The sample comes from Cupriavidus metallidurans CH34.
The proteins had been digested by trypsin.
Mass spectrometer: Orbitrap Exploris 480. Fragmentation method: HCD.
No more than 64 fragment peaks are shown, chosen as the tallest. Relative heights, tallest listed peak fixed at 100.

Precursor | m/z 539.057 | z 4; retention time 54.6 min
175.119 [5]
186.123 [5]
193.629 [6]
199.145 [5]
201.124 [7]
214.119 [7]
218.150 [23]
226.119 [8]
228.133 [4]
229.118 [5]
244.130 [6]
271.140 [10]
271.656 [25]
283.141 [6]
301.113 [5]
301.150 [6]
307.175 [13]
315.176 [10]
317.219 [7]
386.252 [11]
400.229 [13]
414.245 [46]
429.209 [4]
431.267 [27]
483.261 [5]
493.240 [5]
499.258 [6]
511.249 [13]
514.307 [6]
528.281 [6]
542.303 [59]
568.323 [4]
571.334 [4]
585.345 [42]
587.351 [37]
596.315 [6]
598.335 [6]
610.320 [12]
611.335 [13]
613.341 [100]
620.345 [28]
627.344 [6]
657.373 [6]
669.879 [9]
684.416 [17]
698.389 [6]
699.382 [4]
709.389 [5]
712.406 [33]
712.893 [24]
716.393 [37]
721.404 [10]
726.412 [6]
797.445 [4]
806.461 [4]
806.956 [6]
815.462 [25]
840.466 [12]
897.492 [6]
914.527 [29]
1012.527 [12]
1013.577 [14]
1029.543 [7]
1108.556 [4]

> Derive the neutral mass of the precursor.
2152.199 Da; that is (m/z − 1.00728) times 4.

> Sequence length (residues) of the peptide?
21 residues long.

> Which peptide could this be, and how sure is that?
* RGTVQAVQGDKVVVEGVNVAK	near certain, 99%

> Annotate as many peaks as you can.
int(VN-CO) 186.123
int(VV) 199.145
y2-NH3 201.124
int(VN) 214.119
y2 218.150
int(VQ) 228.133
int(VE) 229.118
int(DK) 244.130
int(GVN) 271.140
b5²⁺ 271.656
int(QGD) 301.113
int(GDK) 301.150
b6²⁺ 307.175
b3 315.176
y3 317.219
a4 386.252
b4 414.245
int(QGDK) 429.209
y4 431.267
a5 514.307
b5 542.303
a6 585.345
y6 587.351
b6-NH3 596.315
b12-H2O²⁺ 611.335
b6 613.341
b12²⁺ 620.345
y13²⁺ 657.373
b13²⁺ 669.879
a7 684.416
y7-H2O 698.389
b7 712.406
y14-NH3²⁺ 712.893
y7 716.393
y14²⁺ 721.404
y8-H2O 797.445
y16²⁺ 806.461
y16²⁺ 13C 806.956
y8 815.462
b8 840.466
b9 897.492
y9 914.527
b10 1012.527

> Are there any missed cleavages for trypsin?
2; cleavage was missed after R1 and K11.

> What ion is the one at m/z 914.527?
m/z 914.527 is assigned as y9, that is, the last 9 residues (VVEGVNVAK), charge 1+.

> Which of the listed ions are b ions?
b3, b4, b5, b6, b7, b8, b9, b10, b12 and b13.

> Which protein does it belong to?
Large ribosomal subunit protein uL24 (rplX, Q1LI48), residues 21 to 41.